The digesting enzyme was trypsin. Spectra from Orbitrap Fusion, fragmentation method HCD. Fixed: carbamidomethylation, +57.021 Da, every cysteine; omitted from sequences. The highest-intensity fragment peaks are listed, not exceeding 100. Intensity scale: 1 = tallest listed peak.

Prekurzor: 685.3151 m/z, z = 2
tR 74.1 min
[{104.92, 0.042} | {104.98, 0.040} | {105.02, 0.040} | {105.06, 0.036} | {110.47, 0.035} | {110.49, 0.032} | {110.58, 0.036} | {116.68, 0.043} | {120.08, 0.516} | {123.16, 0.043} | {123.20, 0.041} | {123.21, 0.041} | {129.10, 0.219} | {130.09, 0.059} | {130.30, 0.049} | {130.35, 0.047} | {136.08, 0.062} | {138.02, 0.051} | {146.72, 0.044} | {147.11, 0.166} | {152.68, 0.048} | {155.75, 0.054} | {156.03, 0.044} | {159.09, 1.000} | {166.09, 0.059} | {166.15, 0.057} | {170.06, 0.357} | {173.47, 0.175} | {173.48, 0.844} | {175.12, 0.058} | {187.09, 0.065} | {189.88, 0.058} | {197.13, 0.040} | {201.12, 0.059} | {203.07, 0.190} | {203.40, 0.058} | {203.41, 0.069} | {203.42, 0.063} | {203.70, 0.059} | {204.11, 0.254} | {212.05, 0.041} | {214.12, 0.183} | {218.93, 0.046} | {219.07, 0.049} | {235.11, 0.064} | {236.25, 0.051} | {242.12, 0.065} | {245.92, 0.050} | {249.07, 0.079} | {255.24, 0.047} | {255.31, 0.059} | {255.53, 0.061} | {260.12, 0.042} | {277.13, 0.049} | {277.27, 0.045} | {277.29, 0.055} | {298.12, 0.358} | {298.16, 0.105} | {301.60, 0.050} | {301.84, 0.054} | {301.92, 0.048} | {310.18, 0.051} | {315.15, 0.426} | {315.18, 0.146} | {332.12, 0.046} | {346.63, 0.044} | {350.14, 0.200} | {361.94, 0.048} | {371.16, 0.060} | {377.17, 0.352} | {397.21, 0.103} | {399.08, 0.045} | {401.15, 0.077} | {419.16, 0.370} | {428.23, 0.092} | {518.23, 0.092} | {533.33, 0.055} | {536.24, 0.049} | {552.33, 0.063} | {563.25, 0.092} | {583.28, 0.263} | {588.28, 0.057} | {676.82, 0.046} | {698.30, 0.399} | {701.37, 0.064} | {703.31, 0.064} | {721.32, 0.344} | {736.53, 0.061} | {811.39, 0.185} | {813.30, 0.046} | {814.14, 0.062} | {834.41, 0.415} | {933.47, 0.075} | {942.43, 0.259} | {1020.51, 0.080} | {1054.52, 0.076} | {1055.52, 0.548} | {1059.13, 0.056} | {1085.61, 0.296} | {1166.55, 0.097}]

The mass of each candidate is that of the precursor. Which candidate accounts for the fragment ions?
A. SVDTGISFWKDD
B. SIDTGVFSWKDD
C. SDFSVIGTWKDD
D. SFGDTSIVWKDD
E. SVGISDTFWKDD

The answer is C. Matched b and y fragment ions: 3 for A, 4 for B, 10 for C, 4 for D and 3 for E.

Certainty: very strong, 99%
Matched peaks: W immonium = 159.09, F immonium = 120.08, y7+ = 834.41, b4-H2O+ = 419.16, y3+ = 377.17, y6+ = 721.32, b3+ = 350.14, b2+ = 203.07, b5-H2O+ = 518.23, y4+ = 563.25, y9+ = 1020.51, y2+ = 249.07, y8+ = 933.47, y6-H2O+ = 703.31, b5+ = 536.24, b3-H2O+ = 332.12